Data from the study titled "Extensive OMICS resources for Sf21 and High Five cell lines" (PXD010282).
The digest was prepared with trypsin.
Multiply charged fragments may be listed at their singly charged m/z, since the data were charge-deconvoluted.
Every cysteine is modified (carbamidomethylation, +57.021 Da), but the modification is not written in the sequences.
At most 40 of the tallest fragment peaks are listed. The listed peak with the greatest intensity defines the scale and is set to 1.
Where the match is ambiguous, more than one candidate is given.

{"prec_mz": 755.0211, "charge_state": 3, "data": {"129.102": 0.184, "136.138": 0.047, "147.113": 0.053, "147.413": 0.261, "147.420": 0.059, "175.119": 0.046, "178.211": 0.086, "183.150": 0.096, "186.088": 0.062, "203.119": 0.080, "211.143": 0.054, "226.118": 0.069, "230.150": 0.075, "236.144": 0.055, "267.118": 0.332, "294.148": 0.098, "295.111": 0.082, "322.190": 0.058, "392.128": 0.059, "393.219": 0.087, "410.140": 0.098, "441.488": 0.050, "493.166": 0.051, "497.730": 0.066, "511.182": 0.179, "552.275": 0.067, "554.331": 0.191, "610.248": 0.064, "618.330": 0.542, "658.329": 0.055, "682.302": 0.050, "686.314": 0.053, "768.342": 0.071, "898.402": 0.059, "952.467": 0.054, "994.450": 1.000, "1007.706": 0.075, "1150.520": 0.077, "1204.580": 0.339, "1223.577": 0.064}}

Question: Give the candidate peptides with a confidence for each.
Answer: EDEHVASYKPIPETDTEFR
Posterior probability: 0.99

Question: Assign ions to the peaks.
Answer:
- y1, 175.119
- y2, 322.190
- y3^2, 226.118
- y4, 552.275
- y6, 768.342
- y8, 994.450
- y8^2, 497.730
- y10, 1204.580
- b4, 511.182
- b5, 610.248
- y11-NH3^2, 658.329
- b4-H2O, 493.166
- b16-NH3^2, 898.402
- internal PI-CO, 183.150
- internal PI, 211.143

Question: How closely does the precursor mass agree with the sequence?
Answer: From the calculated m/z, 755.0220, an error of -1.1 ppm follows.

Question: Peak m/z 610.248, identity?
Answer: Identity of m/z 610.248: b5 - the first 5 residues (EDEHV), charge 1+.

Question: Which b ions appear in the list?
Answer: b4 and b5.